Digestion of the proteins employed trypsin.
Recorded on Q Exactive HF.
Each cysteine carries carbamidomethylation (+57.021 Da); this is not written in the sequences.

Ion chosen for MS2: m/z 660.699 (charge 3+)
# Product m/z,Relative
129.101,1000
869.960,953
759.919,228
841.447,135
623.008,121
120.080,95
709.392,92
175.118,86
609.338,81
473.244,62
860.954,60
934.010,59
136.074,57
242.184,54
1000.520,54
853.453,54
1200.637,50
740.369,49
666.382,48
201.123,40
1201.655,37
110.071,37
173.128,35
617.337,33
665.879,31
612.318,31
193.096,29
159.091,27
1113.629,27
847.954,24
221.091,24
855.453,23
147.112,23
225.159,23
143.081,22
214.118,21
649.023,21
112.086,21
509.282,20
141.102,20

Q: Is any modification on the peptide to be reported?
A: No, none.

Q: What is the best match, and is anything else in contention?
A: LKGYTSLSLFLQRPNSR
Confidence in the match: probable
Could also be: -

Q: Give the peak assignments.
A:
ion	m/z
immonium R-NH3	112.09
immonium F	120.08
immonium Y	136.07
b3-H2O++	141.10
internal SL-CO	173.13
y1	175.12
internal GY-CO	193.10
internal SL	201.12
internal GY	221.09
b2-NH3	225.16
b2	242.18
y4	473.24
y8++	509.28
y10++	609.34
y5-NH3	612.32
y16+++	623.01
y11++	665.88
y11++ 13C	666.38
y12++	709.39
y6-NH3	740.37
y13++	759.92
y14++	841.45
y7-NH3	853.45
y15-H2O++	860.95
y15++	869.96
y16++	934.01
y8-NH3	1000.52
y10-NH3	1200.64